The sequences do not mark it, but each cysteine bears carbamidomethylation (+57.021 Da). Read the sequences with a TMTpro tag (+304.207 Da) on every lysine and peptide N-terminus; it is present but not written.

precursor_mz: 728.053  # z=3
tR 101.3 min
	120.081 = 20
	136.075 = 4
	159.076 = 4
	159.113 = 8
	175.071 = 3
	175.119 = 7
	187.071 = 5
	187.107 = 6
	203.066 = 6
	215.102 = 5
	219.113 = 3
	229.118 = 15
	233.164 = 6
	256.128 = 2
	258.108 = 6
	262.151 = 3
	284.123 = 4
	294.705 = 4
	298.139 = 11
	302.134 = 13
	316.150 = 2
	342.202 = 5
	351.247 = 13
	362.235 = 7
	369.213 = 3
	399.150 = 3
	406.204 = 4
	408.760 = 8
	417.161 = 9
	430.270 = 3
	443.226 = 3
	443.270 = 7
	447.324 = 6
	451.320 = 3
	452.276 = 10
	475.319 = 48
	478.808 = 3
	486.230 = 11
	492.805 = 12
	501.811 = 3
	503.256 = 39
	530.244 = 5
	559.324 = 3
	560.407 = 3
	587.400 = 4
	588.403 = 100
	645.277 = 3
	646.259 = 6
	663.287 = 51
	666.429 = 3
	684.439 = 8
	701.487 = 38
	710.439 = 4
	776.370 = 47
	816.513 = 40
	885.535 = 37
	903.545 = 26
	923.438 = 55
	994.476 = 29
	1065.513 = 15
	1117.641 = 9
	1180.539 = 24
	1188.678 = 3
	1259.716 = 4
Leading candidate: GIILDSVDAAFICPGSSR (0.99)
Elemental formula: C89[13C]7H157N23[15N]2O30S
Calculated monoisotopic mass: 2181.1424 Da
Matched intensity: 87%
Bonds covered: 16 of 17
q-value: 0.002
From protein: Hemopexin (HPX, P02790)
Species: Homo sapiens
Peak labels:
120.08 → imm. F
159.08 → int(DA-CO)
159.11 → int(SV-CO)
175.07 → int(SS)
175.12 → y1
187.07 → int(DA)
187.11 → int(SV)
203.07 → int(DS)
215.10 → int(VD)
219.11 → int(AF)
229.12 → int(LD)
258.11 → int(DAA)
262.15 → y2
284.12 → int(DSV-H2O)
298.14 → int(LDS-H2O)
302.13 → int(DSV)
316.15 → int(LDS)
342.20 → int(ILD)
362.24 → b1
406.20 → y4
417.16 → int(DSVD)
447.32 → a2
475.32 → b2
486.23 → y5-NH3
503.26 → y5
560.41 → a3
588.40 → b3
645.28 → y6-H2O
646.26 → y6-NH3
663.29 → y6
701.49 → b4
776.37 → y7
816.51 → b5
885.54 → b6-H2O
903.55 → b6
923.44 → y8
994.48 → y9
1065.51 → y10
1117.64 → b8
1180.54 → y11
1188.68 → b9
1259.72 → b10

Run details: The sample derives from Homo sapiens. Peptides were generated by digestion with trypsin. Instrument used: Orbitrap Exploris 480. Fragmentation used: HCD.